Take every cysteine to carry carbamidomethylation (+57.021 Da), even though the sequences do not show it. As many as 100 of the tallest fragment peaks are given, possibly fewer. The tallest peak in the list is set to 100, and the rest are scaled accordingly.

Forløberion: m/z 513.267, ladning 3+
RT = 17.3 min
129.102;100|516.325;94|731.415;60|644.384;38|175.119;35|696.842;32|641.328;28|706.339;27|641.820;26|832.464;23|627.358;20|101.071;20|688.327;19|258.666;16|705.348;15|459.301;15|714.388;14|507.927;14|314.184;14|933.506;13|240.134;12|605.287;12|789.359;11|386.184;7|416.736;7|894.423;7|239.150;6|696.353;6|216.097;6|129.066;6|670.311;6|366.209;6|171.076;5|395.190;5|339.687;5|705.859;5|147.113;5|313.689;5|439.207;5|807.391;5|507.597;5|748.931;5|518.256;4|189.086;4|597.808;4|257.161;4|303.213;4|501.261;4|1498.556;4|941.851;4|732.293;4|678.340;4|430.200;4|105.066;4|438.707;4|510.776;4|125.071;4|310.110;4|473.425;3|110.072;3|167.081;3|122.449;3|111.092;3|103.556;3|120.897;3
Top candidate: KQSSSSTTSQGGVKR
Confidence: high, 99%
Other possibilities: -
Mods: none
Chemical formula: C60H108N22O25
Theoretical neutral mass: 1536.7856 Da
Matched intensity: 70%
From protein: Negative elongation factor E (NELFE, P18615)
Position in protein: 34-48
Measured neutral mass: 1536.779 Da
Order not shown by the fragments: G12-V13
Assigned peaks: immonium Q at 101.071; ST-H2O internal at 171.076; y1 at 175.119; ST internal at 189.086; QS internal at 216.097; b2-H2O at 239.150; b2-NH3 at 240.134; b2 at 257.161; y5 2+ at 258.666; y2 at 303.213; y6-NH3 2+ at 314.184; y7 2+ at 366.209; b8-H2O 2+ at 395.190; y8 2+ at 416.736; b9-H2O 2+ at 438.707; y4 at 459.301; parent-NH3 3+ at 507.597; y10 2+ at 510.776; y5 at 516.325; b5 at 518.256; y12 2+ at 597.808; b6 at 605.287; y6-NH3 at 627.358; y13 2+ at 641.328; y6 at 644.384; a7 at 678.340; b7-H2O at 688.327; y14-H2O 2+ at 696.353; y14-NH3 2+ at 696.842; y14 2+ at 705.348; b7 at 706.339; y7-NH3 at 714.388; y7 at 731.415; b8 at 807.391; y8 at 832.464; b9 at 894.423; y9 at 933.506

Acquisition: Sample source (organism): Homo sapiens. Experimental condition: material: cell line; strain: PEO1. For digestion, trypsin was used. The spectra were recorded with HCD fragmentation.